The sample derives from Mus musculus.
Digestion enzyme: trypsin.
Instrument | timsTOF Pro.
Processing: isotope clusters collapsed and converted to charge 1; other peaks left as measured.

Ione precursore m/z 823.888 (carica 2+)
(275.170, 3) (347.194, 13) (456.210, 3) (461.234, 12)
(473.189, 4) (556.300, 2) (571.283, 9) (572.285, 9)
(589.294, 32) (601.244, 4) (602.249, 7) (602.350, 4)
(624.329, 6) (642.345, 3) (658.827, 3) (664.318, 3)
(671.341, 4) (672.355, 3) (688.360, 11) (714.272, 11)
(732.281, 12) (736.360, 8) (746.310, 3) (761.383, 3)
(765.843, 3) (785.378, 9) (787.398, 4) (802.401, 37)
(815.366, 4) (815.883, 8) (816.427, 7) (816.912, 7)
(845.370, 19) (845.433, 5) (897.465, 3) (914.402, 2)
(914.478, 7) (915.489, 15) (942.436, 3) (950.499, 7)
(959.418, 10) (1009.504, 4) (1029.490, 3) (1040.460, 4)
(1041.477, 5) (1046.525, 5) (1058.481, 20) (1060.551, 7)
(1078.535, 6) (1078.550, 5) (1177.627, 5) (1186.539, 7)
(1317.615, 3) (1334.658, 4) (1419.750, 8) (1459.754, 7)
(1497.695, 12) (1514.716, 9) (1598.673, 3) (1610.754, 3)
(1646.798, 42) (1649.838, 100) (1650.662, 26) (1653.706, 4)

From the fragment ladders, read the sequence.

The uncharged mass of the precursor at m/z 823.888 (2+) is 1645.761 Da.

y ladder (C-terminus first), start = water + proton (19.018):
y? 347.194: +328.176 = residues left unassigned
y? 461.234: +114.040 = N
y? 589.294: +128.060 = Q
y? 688.360: +99.066 = V
y? 802.401: +114.041 = N
y? 915.489: +113.088 = L/I
y? 1046.525: +131.036 = M
Remaining mass between the last y ion and MH+: 600.24 = residues left unassigned

The b ions, taken from the N-terminus, build up from a proton (1.007):
b? 473.189: +472.182 = residues left unassigned
b? 601.244: +128.055 = Q
b? 732.281: +131.037 = M
b? 845.370: +113.089 = L/I
b? 959.418: +114.048 = N
b? 1058.481: +99.063 = V
b? 1186.539: +128.058 = Q
b? 1514.716: +328.177 = residues left unassigned
Step from the final b ion to the whole peptide (MH+ - H2O): 114.04 = N

Joining the ladders at b 1514.716 and y 347.194: 214.13 = a gap consistent with L/I + T

Result: {472.182}QMLNVQN{214.13}N, incomplete where a mass is shown. L is written for L/I.

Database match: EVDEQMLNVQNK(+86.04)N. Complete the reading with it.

- EVDE: calculated 472.181, observed 472.182
- K(+86.04): calculated 214.132, observed 214.13
Total: 1645.762 Da calculated, 1645.761 Da from the precursor.

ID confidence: 90%
Assigned peaks:
347.194  y(2)+
461.234  y(3)+
473.189  b(4)+
571.283  y(4)-H2O+
589.294  y(4)+
601.244  b(5)+
671.341  y(5)-NH3+
688.360  y(5)+
714.272  b(6)-H2O+
732.281  b(6)+
785.378  y(6)-NH3+
802.401  y(6)+
815.366  precursor-NH3++
845.370  b(7)+
915.489  y(7)+
959.418  b(8)+
1040.460  b(9)-H2O+
1046.525  y(8)+
1058.481  b(9)+
1186.539  b(10)+
1497.695  b(12)-NH3+
1514.716  b(12)+